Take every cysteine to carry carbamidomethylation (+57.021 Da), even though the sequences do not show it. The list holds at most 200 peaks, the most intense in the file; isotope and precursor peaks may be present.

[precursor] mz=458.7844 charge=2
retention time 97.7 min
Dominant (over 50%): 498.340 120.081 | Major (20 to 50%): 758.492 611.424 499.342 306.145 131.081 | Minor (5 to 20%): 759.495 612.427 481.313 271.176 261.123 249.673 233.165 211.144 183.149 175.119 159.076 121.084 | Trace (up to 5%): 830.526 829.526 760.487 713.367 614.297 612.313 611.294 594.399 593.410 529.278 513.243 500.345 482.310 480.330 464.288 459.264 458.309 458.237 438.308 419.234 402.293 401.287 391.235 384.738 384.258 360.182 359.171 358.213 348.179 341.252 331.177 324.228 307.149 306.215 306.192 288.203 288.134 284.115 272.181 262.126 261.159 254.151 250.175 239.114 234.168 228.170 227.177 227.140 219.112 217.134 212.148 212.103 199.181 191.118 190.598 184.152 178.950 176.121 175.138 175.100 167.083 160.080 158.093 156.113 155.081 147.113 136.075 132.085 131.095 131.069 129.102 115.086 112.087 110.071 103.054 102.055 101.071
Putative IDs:
  SAFLPIIR 99%
Calculated monoisotopic mass: 915.5542 Da
Mass error: +0.1 ppm
Explained intensity: 91%
Backbone bonds with an ion: 7 of 7
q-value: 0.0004
Observed mass: 915.554 Da
Peptide ends: one end was not made by the enzyme
Fragment annotation: immonium R-17 (112.087), immonium F (120.081), immonium F M+1 (121.084), a2 (131.081), a2 M+1 (132.085), y1-17 (158.093), b2 (159.076), b2 M+1 (160.080), y1 (175.119), y1 M+1 (176.121), int LP-28 (183.149), int LP-28 M+1 (184.152), int AF-28 (191.118), int II-28 (199.181), int LP (211.144), int LP M+1 (212.148), int AF (219.112), int II (227.177), int FL-28 (233.165), int FL-28 M+1 (234.168), y4(2+) (249.673), y4(2+) M+1 (250.175), int FL (261.159), y2-17 (271.176), y2-17 M+1 (272.181), b3-18 (288.134), y2 (288.203), b3 (306.145), y5(2+) (306.215), b3 M+1 (307.149), int LPI (324.228), int FLP (358.213), y3-17 (384.258), y3 (401.287), y3 M+1 (402.293), y4-18 (480.330), y4-17 (481.313), y4 (498.340), y4 M+1 (499.342), y4 M+2 (500.345), y5-17 (594.399), y5 (611.424), y5 M+1 (612.427), y6 (758.492), y6 M+1 (759.495), y7 (829.526), y7 M+1 (830.526)

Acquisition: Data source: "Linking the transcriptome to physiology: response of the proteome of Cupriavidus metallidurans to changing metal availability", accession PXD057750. Sample species: Cupriavidus metallidurans CH34. Experimental condition: medium: Tris-buffered mineral salt medium with sodium gluconate. The digesting enzyme was trypsin. MS instrument: Orbitrap Exploris 480 | fragmentation: HCD.